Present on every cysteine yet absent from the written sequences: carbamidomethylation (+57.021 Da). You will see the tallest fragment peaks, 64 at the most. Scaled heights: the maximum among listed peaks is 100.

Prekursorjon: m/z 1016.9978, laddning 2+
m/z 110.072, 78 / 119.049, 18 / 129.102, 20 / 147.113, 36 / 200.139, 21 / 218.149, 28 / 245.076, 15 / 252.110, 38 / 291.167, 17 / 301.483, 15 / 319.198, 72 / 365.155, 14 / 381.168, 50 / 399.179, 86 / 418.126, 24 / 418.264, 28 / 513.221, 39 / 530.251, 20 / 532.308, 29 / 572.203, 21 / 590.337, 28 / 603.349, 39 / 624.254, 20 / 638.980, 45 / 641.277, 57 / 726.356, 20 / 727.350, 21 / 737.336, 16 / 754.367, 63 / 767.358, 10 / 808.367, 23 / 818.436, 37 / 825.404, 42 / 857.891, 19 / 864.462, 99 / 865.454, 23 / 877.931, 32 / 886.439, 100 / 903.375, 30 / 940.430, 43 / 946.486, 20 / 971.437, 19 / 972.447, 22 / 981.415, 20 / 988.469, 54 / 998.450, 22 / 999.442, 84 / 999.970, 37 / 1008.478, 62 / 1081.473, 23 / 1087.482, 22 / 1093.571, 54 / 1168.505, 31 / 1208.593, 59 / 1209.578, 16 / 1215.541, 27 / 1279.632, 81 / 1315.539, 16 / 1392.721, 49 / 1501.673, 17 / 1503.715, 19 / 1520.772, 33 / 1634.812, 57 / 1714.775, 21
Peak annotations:
y1	147.113
y2	218.149
y3	319.198
y4	418.264
y5	532.308
y6	603.349
y8	818.436
y9	946.486
y10	1093.571
y11	1208.593
y12	1279.632
y13	1392.721
y14	1520.772
y15	1634.812
y16++	886.439
b3	399.179
b4	513.221
b5	641.277
b6	754.367
b7	825.404
b8	940.430
b9	1087.482
b10	1215.541
b13	1501.673
b14++	808.367
b15	1714.775
b15++	857.891
y1-H2O	129.102
y2-H2O	200.139
y14-NH3	1503.715
y16-NH3++	877.931
b3-H2O	381.168
b5-NH3	624.254
b6-NH3	737.336
precursor-NH3++	1008.478
int(HN)	252.110
H immonium	110.072
Possible peptides:
- NFHNQLADFQSQANVTAK	99%
Modified residues: none
Elemental formula: C88H133N27O29
Monoisotopic mass: 2031.9763 Da
Intensity explained: 67%
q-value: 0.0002
Protein's organism: Gallus gallus

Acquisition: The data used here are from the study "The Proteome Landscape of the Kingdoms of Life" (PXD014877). Experimental condition: organism: Gallus gallus; fraction: high-pH fraction 7. Proteins were digested with trypsin. How were the spectra acquired? On Q Exactive, using HCD.